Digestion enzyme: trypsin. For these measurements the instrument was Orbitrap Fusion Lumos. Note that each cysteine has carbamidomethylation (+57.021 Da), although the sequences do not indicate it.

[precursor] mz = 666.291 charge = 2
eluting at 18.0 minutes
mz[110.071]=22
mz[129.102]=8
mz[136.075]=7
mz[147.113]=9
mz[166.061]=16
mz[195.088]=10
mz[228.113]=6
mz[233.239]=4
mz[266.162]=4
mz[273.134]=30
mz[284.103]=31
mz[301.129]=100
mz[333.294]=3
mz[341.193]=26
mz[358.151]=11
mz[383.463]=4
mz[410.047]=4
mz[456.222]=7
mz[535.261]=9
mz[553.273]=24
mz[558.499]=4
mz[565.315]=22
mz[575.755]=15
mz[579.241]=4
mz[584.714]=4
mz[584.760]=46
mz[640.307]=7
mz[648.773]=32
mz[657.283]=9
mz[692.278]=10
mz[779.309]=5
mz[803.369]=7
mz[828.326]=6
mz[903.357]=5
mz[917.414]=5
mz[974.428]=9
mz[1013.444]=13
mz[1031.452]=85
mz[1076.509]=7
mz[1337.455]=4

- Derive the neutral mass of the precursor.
  It is 1330.567 Da, since (m/z − 1.00728) × 2 gives that value.

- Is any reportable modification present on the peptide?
  Yes. To be listed: deamidation on N9.

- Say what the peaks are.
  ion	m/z
y1	147.113
y3	341.193
y4	456.222
y5	553.273
y6	640.307
y7	803.369
y8	917.414
y9	974.428
y10	1031.452
y11^2+	584.760
b2	301.129
b3	358.151
b6	692.278
b7	779.309
y1-18	129.102
y2-18	266.162
y10-18	1013.444
y11-18^2+	575.755
a2	273.134
parent-18^2+	657.283
int HG	195.088
imm. H	110.071
imm. Y	136.075

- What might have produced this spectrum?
  YHGGNYSPN(+0.98)GHK
Assignment confidence: very high, 99%
Other contenders: none close

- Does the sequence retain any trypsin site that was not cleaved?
  No site was missed.

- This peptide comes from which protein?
  4-alpha-glucanotransferase (CTI18_09180, A0A2G8IDR8), residues 84 to 95 (shared; other genes: 11).